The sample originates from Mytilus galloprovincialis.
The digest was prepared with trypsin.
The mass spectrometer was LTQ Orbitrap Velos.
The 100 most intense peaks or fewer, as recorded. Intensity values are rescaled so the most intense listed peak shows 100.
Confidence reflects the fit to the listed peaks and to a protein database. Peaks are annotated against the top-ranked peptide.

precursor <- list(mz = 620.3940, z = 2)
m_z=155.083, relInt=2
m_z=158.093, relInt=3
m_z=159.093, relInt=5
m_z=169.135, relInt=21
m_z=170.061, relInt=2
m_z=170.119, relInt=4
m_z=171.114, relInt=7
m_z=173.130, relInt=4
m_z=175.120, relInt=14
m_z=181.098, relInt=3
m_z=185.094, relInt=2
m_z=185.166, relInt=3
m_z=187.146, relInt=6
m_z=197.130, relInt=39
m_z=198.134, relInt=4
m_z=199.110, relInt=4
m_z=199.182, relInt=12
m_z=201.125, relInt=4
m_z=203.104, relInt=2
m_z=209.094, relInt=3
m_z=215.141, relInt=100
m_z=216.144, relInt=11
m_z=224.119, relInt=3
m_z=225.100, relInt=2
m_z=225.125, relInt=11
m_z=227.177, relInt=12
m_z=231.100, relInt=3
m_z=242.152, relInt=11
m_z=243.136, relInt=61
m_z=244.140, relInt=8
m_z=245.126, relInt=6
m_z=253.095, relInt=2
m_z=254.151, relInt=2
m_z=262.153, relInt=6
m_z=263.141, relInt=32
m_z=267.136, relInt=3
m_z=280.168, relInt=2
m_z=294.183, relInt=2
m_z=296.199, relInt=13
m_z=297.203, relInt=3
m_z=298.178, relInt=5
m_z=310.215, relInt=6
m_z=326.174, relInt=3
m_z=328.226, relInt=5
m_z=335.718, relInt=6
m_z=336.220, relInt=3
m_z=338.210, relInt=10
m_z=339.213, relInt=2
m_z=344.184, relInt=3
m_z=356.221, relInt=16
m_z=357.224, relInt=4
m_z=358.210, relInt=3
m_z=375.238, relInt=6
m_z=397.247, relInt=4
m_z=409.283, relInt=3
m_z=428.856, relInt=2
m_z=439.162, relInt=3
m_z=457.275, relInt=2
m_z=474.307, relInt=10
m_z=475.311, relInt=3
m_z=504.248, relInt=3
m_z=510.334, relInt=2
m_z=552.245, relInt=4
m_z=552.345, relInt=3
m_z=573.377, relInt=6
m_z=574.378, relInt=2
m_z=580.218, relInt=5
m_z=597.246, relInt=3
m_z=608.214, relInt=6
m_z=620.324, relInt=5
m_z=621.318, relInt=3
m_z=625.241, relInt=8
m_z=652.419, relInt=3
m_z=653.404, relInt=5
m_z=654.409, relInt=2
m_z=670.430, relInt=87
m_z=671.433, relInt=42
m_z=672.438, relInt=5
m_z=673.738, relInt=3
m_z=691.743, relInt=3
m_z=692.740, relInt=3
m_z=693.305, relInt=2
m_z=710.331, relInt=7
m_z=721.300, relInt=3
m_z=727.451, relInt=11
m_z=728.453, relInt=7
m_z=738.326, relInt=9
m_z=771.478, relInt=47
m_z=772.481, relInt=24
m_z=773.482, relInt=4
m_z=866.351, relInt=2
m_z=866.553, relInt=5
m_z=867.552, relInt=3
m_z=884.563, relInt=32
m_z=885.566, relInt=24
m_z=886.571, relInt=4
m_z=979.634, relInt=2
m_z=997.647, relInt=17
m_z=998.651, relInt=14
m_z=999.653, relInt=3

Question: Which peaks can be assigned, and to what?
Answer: {"175.120": "y1 +R", "262.153": "y2 +S", "375.238": "y3 +I", "474.307": "y4 +V", "573.377": "y5 +V", "670.430": "y6 +P", "335.718": "y6 2+", "771.478": "y7 +T", "884.563": "y8 +L", "997.647": "y9 +L", "243.136": "b2 +EL", "356.221": "b3 +L", "158.093": "y1-NH3", "244.140": "y2-H2O", "245.126": "y2-NH3", "358.210": "y3-NH3", "652.419": "y6-H2O", "653.404": "y6-NH3", "866.553": "y8-H2O", "979.634": "y9-H2O", "225.125": "b2-H2O", "338.210": "b3-H2O", "552.345": "b5-H2O", "215.141": "a2", "328.226": "a3", "169.135": "internal PV-CO", "171.114": "internal TP-CO", "173.130": "internal IS-CO", "181.098": "internal TP-H2O", "197.130": "internal PV", "199.110": "internal TP", "199.182": "internal LL-CO", "201.125": "internal IS", "227.177": "internal LL", "280.168": "internal TPV-H2O", "296.199": "internal PVV", "298.178": "internal TPV", "397.247": "internal TPVV", "409.283": "internal PVVI", "198.134": "internal PV isotope", "216.144": "a2 isotope", "297.203": "internal PVV isotope", "336.220": "y6 2+ isotope", "339.213": "b3-H2O isotope", "357.224": "b3 isotope", "475.311": "y4 isotope", "574.378": "y5 isotope", "654.409": "y6-NH3 isotope", "671.433": "y6 isotope", "672.438": "y6 2nd isotope", "772.481": "y7 isotope", "773.482": "y7 2nd isotope", "867.552": "y8-H2O isotope", "885.566": "y8 isotope", "886.571": "y8 2nd isotope", "998.651": "y9 isotope", "999.653": "y9 2nd isotope"}

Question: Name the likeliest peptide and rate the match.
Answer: ELLLTPVVISR
P(correct): 99%